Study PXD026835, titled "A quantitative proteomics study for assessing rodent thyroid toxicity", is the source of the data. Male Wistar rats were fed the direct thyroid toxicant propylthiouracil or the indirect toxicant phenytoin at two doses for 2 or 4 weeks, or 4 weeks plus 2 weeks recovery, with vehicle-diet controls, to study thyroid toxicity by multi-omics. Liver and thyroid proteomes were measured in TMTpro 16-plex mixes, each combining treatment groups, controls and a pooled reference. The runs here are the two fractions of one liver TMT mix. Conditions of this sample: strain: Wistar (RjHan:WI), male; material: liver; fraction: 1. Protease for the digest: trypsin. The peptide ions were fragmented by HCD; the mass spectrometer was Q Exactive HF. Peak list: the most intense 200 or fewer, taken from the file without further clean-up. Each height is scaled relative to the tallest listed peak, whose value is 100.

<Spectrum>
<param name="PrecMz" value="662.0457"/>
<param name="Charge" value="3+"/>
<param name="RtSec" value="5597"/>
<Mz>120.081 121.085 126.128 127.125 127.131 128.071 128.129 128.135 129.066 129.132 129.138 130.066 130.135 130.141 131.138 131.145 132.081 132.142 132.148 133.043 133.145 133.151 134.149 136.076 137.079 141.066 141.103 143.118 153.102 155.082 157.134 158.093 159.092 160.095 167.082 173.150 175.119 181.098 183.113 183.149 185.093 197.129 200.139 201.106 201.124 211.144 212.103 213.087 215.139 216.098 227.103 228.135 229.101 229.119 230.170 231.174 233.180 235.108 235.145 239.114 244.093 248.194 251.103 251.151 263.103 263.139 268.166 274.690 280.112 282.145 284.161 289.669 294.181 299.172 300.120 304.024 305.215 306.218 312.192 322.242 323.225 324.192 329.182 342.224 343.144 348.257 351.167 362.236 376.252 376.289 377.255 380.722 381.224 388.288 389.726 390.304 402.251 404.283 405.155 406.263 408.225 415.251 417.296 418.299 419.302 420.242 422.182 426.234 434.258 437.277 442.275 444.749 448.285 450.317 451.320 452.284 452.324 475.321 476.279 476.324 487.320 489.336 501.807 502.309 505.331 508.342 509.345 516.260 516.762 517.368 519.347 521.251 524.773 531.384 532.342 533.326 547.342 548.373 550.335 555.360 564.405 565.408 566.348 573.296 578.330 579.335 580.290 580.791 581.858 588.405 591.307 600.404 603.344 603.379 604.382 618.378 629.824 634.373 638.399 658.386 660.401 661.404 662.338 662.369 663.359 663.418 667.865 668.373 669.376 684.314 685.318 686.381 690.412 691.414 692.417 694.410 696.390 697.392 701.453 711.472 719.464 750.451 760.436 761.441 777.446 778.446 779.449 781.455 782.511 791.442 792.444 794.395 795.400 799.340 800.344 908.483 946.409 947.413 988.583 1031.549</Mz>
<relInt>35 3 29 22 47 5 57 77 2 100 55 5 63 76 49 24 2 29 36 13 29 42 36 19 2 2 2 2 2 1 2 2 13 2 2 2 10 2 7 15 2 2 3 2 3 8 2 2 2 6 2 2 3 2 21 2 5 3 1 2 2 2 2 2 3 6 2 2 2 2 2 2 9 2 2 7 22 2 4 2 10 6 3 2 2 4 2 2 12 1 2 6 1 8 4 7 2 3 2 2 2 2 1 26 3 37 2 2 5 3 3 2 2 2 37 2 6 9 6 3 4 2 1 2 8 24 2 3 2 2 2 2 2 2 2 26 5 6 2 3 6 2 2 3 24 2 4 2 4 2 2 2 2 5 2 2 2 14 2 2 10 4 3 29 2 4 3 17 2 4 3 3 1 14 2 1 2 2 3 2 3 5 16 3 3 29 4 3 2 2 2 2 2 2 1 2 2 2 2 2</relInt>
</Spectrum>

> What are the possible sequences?
1. (+304.21)-LC(+57.02)LSPLTNLC(+57.02)GK(+304.21) - 0.99

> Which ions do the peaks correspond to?
reporter 126.128, reporter 127.125, reporter 127.131, reporter 128.129, reporter 128.135, reporter 129.132, reporter 129.138, reporter 130.135, reporter 130.141, reporter 131.138, reporter 131.145, reporter 132.142, reporter 132.148, imm C(cam) 133.043, reporter 133.145, reporter 133.151, reporter 134.149, internal-PLT-H2O 294.181, tag ion 305.215, tag ion isotope 306.218, internal-PLT 312.192, internal-LTN 329.182, a1 390.304, b1 418.299, b1 isotope 419.302, internal-PLTN 426.234, y1 451.320, y1 isotope 452.324, y2 508.342, y2 isotope 509.345, a2 550.335, b2 578.330, b2 isotope 579.335, y3 668.373, y3 isotope 669.376, b3 691.414, b3 isotope 692.417, a4 750.451, b4-H2O 760.436, b4-H2O isotope 761.441, b4 778.446, b4 isotope 779.449, y4 781.455, b6 988.583

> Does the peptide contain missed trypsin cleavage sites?
Zero missed sites.

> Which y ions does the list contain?
y1, y2, y3 and y4.

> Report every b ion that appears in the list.
b1, b2, b3, b4 and b6.